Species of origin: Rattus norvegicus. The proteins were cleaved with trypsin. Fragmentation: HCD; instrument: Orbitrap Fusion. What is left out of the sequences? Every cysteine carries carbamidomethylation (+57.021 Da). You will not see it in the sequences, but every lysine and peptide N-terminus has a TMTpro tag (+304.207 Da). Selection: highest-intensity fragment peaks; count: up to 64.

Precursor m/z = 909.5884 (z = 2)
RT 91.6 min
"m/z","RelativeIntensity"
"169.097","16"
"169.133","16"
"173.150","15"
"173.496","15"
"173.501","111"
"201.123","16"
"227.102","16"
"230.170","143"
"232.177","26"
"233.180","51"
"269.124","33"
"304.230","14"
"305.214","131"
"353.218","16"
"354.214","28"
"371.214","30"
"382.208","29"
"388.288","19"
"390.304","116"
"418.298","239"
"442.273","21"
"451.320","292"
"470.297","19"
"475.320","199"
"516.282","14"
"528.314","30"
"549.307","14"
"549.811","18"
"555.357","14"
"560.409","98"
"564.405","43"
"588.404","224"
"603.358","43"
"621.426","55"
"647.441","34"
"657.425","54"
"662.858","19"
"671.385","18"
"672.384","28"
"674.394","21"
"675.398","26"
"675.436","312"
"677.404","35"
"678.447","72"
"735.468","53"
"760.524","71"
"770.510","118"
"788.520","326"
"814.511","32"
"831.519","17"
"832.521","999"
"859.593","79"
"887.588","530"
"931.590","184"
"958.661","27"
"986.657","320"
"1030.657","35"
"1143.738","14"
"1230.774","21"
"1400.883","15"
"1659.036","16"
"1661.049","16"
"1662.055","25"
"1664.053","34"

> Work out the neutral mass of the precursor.
It comes to 1817.162 Da, via (m/z − 1.00728) × 2.

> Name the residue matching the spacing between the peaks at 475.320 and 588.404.
Delta = 113.084; match: leucine or isoleucine (L/I) (residue mass 113.084).

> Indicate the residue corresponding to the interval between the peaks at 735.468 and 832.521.
Gap of 97.053 observed, consistent with residue mass 97.053 for proline (P).

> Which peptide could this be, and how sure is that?
LGLSLVVPGGGIK [99%]

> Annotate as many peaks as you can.
451.32 → y_1
564.41 → y_2
621.43 → y_3
678.45 → y_4
735.47 → y_5
832.52 → y_6
931.59 → y_7
1030.66 → y_8
1143.74 → y_9
1230.77 → y_10
1400.88 → y_12
418.30 → b_1
475.32 → b_2
588.40 → b_3
675.44 → b_4
788.52 → b_5
887.59 → b_6
986.66 → b_7
657.43 → b_4-H2O
770.51 → b_5-H2O
390.30 → a_1
560.41 → a_3
647.44 → a_4
760.52 → a_5
859.59 → a_6
958.66 → a_7
201.12 → int. LS
269.12 → int. PGGG
353.22 → int. VVPG
382.21 → int. PGGGI
305.21 → tag ion

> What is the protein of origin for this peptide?
Gamma-soluble NSF attachment protein (Napg, A6IXL2), residues 269 to 281.

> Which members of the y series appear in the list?
y1, y2, y3, y4, y5, y6, y7, y8, y9, y10 and y12.